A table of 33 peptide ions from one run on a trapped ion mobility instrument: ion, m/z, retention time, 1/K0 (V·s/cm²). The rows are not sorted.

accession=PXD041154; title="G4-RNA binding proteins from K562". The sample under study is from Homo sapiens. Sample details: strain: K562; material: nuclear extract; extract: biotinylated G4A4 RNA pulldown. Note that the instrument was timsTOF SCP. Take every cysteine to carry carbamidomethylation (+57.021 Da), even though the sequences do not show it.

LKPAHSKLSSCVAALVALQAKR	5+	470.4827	24.1	0.819
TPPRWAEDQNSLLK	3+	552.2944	22.0	0.794
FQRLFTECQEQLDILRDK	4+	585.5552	28.9	0.827
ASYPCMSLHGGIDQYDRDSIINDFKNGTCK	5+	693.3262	30.1	0.951
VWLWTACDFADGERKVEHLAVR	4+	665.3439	34.5	0.904
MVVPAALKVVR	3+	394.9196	23.8	0.778
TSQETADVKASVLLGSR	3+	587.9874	21.2	0.813
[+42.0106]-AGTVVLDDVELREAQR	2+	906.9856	33.1	1.135
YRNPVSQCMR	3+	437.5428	14.1	0.727
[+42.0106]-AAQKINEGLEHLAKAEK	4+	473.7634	26.9	0.757
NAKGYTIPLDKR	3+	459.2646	14.4	0.753
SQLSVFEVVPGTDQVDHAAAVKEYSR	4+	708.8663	29.5	0.981
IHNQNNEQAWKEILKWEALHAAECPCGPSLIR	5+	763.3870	32.9	0.991
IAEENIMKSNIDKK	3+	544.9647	15.0	0.811
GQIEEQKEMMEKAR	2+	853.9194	14.0	1.079
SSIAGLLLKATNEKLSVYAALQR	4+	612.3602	39.4	0.862
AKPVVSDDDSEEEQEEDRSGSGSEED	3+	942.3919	12.5	0.935
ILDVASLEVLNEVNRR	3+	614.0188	34.4	0.909
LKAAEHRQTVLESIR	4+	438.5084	13.7	0.782
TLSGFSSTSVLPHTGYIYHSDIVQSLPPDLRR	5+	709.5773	32.0	0.990
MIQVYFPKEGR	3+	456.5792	24.3	0.805
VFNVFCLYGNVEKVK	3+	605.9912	36.4	0.885
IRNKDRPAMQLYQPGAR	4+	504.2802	14.0	0.837
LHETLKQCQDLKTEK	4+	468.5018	10.0	0.795
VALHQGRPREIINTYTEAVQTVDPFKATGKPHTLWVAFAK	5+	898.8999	33.4	1.106
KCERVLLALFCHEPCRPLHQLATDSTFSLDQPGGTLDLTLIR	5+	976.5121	37.5	0.976
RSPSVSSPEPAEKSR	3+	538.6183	7.7	0.811
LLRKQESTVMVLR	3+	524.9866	16.3	0.864
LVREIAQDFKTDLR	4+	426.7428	24.4	0.769
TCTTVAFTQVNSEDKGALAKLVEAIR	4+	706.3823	37.4	0.978
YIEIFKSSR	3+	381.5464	21.2	0.755
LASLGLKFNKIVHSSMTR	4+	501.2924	24.0	0.847
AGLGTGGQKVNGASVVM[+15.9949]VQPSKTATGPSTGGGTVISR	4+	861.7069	18.5	1.132